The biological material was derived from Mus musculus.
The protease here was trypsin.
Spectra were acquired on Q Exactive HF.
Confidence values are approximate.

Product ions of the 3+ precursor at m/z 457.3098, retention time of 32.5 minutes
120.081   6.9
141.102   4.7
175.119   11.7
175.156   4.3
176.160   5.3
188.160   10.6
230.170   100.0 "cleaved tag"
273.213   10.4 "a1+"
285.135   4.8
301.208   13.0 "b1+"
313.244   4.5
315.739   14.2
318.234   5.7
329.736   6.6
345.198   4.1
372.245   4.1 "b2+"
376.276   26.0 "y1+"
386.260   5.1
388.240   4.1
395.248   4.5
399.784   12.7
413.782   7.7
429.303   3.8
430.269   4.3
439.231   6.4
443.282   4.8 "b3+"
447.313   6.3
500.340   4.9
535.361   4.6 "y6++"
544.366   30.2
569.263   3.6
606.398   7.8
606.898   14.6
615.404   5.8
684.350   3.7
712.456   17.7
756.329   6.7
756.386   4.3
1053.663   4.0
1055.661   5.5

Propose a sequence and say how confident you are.
1. [TMT6plex]-AAAPPK[TMT6plex]K[TMT6plex] (0.90)

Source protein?
Nucleolar and coiled-body phosphoprotein 1 (Nolc1, E9Q5C9), residues 244 to 250; it is shared, with other genes numbering 1.

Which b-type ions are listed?
b1, b2 and b3.

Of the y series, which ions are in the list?
y1 and y6.